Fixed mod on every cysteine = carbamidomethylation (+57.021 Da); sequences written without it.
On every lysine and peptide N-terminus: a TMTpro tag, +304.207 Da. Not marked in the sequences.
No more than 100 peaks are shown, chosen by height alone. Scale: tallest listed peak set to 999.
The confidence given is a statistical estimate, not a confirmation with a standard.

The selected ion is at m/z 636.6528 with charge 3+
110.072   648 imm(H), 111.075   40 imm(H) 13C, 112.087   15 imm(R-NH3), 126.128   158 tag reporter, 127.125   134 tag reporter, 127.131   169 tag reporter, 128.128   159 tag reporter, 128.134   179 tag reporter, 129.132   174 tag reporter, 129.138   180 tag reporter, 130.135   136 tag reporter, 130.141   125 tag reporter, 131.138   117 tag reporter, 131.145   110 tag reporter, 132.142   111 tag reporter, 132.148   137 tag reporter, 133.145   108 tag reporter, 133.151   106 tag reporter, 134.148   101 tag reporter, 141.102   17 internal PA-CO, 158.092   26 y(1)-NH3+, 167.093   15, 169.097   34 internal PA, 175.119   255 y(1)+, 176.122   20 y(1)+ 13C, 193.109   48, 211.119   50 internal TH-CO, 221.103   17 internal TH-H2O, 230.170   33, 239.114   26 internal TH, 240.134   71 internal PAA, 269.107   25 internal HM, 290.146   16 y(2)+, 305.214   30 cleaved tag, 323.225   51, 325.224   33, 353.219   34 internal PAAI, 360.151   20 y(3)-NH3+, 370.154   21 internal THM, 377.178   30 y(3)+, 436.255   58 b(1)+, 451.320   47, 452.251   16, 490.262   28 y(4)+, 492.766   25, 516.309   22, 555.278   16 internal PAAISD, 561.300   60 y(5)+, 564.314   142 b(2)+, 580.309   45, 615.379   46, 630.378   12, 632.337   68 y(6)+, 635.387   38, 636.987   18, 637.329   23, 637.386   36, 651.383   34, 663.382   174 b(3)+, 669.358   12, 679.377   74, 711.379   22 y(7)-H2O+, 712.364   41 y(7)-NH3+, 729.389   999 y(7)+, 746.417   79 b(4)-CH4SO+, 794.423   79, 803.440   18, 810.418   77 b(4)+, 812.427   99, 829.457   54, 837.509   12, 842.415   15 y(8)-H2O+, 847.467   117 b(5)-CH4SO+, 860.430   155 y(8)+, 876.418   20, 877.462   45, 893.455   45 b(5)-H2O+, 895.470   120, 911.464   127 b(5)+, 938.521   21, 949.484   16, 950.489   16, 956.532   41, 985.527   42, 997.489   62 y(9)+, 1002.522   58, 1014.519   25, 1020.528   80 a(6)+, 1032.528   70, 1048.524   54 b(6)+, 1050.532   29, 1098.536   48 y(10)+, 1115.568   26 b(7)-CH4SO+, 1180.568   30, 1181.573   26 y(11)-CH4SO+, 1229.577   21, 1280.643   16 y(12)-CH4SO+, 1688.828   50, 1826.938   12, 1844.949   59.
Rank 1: MQVM[+15.9949]THMPAAISDR, probability 50% or M[+15.9949]QVMTHMPAAISDR, probability 50%
Precursor neutral mass: 1906.937 Da

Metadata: This sample is of Python bivittatus origin. Recorded for this sample: material: heart ventricle tissue; mixed: pooled feeding timepoints (TMT multiplex). The peptides result from digestion with trypsin. The instrument was Q Exactive HF-X. Peaks come from MaxQuant's processed lists, in which most multiply charged fragments are given as 1+.